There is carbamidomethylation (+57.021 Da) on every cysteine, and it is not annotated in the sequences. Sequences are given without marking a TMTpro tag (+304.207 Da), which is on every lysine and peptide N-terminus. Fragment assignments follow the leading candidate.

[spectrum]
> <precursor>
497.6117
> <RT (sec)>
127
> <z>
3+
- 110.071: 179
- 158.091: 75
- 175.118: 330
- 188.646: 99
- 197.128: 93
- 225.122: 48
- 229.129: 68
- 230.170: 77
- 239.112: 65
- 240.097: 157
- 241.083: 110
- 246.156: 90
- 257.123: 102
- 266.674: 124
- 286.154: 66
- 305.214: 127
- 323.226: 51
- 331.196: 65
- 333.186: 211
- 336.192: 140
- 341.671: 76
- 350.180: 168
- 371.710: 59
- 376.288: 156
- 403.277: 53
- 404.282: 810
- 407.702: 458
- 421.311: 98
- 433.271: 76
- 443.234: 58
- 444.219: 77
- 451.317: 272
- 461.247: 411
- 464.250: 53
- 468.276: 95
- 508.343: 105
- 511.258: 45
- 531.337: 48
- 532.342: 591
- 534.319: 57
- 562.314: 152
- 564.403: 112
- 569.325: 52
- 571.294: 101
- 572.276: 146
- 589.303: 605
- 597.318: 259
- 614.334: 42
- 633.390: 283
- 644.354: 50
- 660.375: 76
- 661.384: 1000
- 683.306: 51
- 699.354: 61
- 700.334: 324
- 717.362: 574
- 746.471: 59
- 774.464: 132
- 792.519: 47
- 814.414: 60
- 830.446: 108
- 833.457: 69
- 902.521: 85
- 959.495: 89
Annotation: 175.118 -> y1 +R, 246.156 -> y2 +A, 333.186 -> y3 +S, 461.247 -> y4 +Q, 589.303 -> y5 +Q, 717.362 -> y6 +Q, 830.446 -> y7 +L, 959.495 -> y8 +E, 404.282 -> b1 +V, 532.342 -> b2 +Q, 661.384 -> b3 +E, 774.464 -> b4 +L, 902.521 -> b5 +Q, 158.091 -> y1-NH3, 229.129 -> y2-NH3, 443.234 -> y4-H2O, 444.219 -> y4-NH3, 571.294 -> y5-H2O, 572.276 -> y5-NH3, 286.154 -> y5-H2O^2, 699.354 -> y6-H2O, 700.334 -> y6-NH3, 350.180 -> y6-H2O^2, 644.354 -> b3-NH3, 376.288 -> a1, 633.390 -> a3, 746.471 -> a4, 257.123 -> int. QQ, 305.214 -> tag ion
Candidate: VQELQQQSAR (0.99)
Elemental formula: C56[13C]7H108N18[15N]2O21
Calculated mass: 1489.8173 Da
Precursor mass error: -2.7 ppm
Observed mass: 1489.813 Da
Order not fixed by the main ion series: none

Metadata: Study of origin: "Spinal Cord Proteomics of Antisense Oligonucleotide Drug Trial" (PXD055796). organism=Homo sapiens. The sample: run type: fraction series; material: spinal cord tissue; extract: high-pH reversed-phase peptide fraction; fraction: 62. Protein digestion was performed with trypsin. The instrument in this experiment was Orbitrap Astral; ions were fragmented by HCD.